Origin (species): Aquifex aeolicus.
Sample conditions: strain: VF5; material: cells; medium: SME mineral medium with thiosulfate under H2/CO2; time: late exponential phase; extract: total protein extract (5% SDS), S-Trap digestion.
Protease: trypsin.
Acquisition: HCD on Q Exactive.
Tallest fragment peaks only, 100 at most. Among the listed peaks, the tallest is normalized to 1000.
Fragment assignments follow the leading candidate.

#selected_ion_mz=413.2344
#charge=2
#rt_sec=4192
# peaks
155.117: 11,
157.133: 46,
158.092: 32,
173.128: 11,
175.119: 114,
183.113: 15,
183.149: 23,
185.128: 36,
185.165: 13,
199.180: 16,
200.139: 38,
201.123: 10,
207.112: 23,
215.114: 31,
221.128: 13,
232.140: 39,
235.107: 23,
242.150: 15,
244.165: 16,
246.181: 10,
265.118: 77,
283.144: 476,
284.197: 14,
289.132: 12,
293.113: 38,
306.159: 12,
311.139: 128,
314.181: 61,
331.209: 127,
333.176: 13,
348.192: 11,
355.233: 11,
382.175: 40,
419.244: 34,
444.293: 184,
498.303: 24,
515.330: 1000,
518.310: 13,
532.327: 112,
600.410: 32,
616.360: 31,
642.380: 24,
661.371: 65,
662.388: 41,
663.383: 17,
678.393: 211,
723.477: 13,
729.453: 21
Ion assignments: 175.119 -> y(1) +R; 232.140 -> y(2) +G; 331.209 -> y(3) +V; 444.293 -> y(4) +I; 515.330 -> y(5) +A; 678.393 -> y(6) +Y; 311.139 -> b(2) +FY; 382.175 -> b(3) +A; 158.092 -> y(1)-NH3; 215.114 -> y(2)-NH3; 314.181 -> y(3)-NH3; 498.303 -> y(5)-NH3; 661.371 -> y(6)-NH3; 283.144 -> a(2); 157.133 -> internal AI-CO; 185.128 -> internal AI; 207.112 -> internal YA-CO; 235.107 -> internal YA; 284.197 -> internal AIV; 348.192 -> internal YAI
Match: FYAIVGR, confident
Share of listed intensity explained: 80%
Cleavages seen: 6 of 6
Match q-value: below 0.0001
Source protein: PhoH-like protein (phoH, O67366)
Position in protein: 19-25
Organism: Aquifex aeolicus